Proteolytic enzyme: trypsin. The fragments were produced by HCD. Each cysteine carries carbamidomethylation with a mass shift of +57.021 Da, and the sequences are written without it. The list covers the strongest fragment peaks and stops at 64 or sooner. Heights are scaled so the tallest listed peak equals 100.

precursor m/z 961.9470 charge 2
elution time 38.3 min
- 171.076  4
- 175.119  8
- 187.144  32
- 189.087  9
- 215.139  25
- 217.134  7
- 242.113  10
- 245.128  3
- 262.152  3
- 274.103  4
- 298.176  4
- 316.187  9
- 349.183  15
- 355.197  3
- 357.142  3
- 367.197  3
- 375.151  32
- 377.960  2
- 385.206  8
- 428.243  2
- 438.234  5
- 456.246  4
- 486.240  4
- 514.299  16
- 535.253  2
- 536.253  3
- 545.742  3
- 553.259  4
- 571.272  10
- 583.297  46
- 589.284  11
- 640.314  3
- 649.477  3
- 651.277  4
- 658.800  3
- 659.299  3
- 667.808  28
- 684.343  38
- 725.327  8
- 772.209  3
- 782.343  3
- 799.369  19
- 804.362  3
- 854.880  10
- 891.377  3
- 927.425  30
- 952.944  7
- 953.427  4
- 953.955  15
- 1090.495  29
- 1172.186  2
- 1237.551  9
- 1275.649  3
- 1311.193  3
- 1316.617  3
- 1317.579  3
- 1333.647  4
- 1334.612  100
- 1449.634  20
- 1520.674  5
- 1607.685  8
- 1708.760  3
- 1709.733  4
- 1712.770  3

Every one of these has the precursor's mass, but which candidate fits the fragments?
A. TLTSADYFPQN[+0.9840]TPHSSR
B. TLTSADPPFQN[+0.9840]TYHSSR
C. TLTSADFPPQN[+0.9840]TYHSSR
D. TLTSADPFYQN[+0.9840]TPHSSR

Final answer: D, TLTSADPFYQN[+0.9840]TPHSSR.

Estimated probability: 0.99
Peak annotations: y11 at 1334.612; y5 at 583.297; y6 at 684.343; int. TSAD at 375.151; a2 at 187.144; y8 at 927.425; y9 at 1090.495; y11 2+ at 667.808; b2 at 215.139; y12 at 1449.634; y7 at 799.369; y3 at 349.183; b6 at 589.284; b6-H2O at 571.272; y15 2+ at 854.880; y10 at 1237.551; int. TS at 189.087; b3 at 316.187; y1 at 175.119; y14 at 1607.685; y12 2+ at 725.327; b4-H2O at 385.206; precursor-H2O 2+ at 952.944; y13 at 1520.674; b3-H2O at 298.176; b5-H2O at 456.246; int. TS-H2O at 171.076; int. PFYQN[+0.9840] at 651.277; y4 at 486.240; precursor-NH3 2+ at 953.427; int. SAD at 274.103; y11-H2O at 1316.617; y11-NH3 2+ at 659.299; y14 2+ at 804.362; y15 at 1708.760; y11-NH3 at 1317.579; y11-H2O 2+ at 658.800; y7-NH3 at 782.343; int. PFYQ at 536.253; y2 at 262.152; y9 2+ at 545.742; y2-NH3 at 245.128